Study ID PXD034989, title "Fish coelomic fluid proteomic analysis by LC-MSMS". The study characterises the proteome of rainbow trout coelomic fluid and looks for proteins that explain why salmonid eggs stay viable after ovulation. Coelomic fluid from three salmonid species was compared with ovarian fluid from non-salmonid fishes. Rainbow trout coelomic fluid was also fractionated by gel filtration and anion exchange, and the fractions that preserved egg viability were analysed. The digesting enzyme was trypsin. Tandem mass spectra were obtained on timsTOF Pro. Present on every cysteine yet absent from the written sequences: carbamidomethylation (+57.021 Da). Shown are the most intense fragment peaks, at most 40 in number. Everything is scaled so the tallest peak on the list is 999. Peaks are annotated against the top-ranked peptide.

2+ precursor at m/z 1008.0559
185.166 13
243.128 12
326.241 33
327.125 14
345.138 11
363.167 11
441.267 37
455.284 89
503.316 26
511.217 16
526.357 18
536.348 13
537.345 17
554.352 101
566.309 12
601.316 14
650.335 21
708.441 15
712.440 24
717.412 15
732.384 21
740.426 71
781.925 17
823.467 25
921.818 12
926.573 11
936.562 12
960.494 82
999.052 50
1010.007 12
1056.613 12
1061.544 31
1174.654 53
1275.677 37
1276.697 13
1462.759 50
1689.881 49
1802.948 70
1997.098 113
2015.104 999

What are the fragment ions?
ion	m/z
y4	503.316
y6 +VD	717.412
y8 +NE	960.494
y9 +T	1061.544
y11 +TL	1275.677
y15	1802.948
b3 +LVL	326.241
b4 +E	455.284
b5 +V	554.352
b6 +W	740.426
y5-NH3	601.316
b5-H2O	536.348
b7-H2O	823.467
b8-H2O	936.562
a2	185.166
a5	526.357
a6	712.440
precursor-H2O(2+)	999.052
precursor	2015.104
int. TNE	345.138
int. VLEV	441.267

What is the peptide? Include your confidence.
LVLEVWTLTNEVDDLKK
Est. probability: 99%

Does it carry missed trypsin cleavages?
Missed sites: 1, after K16.

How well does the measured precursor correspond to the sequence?
Calc. m/z 1008.0566, error -0.7 ppm.